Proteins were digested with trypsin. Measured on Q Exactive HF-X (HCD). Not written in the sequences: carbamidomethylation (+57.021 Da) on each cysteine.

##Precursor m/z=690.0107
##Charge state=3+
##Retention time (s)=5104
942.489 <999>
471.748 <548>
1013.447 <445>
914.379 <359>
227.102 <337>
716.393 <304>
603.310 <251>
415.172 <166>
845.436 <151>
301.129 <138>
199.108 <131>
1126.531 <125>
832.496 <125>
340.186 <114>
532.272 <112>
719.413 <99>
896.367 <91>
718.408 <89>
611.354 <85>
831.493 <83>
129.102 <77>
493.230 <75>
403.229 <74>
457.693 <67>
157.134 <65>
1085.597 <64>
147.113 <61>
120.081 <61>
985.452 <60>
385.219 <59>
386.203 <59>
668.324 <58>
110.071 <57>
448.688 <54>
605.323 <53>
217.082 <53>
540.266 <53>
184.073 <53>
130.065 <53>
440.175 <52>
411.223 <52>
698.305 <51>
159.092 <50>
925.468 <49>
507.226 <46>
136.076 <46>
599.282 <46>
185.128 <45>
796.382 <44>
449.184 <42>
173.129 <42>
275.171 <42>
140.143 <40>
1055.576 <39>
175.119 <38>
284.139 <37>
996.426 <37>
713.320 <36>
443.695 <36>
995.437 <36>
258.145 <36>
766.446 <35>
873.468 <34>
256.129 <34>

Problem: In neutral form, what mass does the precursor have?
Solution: That works out to 2067.010 Da: (m/z − 1.00728) × 3.

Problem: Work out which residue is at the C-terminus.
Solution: Lysine [K].

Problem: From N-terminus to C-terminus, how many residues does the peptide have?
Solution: The peptide has 17 residues.

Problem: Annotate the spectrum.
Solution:
- 147.113: y1 +K
- 275.171: y2 +Q
- 403.229: y3 +Q
- 532.272: y4 +E
- 603.310: y5 +A
- 716.393: y6 +I
- 845.436: y7 +E
- 942.489: y8 +P
- 471.748: y8++
- 1055.576: y9 +I
- 301.129: b2 +YH
- 415.172: b3 +N
- 698.305: b5 +PW
- 914.379: b7 +SE
- 457.693: b7++
- 1013.447: b8 +V
- 507.226: b8++
- 1126.531: b9 +I
- 129.102: y1-H2O
- 258.145: y2-NH3
- 385.219: y3-H2O
- 386.203: y3-NH3
- 925.468: y8-NH3
- 896.367: b7-H2O
- 448.688: b7-H2O++
- 449.184: b7-NH3++
- 995.437: b8-H2O
- 996.426: b8-NH3
- 985.452: a8
- 157.134: int. IA-CO
- 185.128: int. IA
- 199.108: int. PE-CO
- 217.082: int. SE
- 227.102: int. PE
- 284.139: int. PW
- 340.186: int. IPE
- 411.223: int. PEIA
- 540.266: int. PEIAE
- 599.282: int. PWSEV
- 668.324: int. PEIAEQ
- 110.071: imm(H)
- 136.076: imm(Y)
- 159.092: imm(W)

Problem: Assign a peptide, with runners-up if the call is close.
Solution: YHNPWSEVIPEIAEQQK (high, 99%)

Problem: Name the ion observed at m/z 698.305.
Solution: The ion at m/z 698.305 is b5, corresponding to the first 5 residues (YHNPW), charge 1+.

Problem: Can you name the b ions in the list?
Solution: b2, b3, b5, b7, b8 and b9.

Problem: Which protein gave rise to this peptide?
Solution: Cytochrome c oxidase, subunit Vb/COX4 (A0A0F7SPJ0), residues 154 to 170.

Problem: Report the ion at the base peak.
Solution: Identity of m/z 942.489: y8 - the last 8 residues (PEIAEQQK), charge 1+.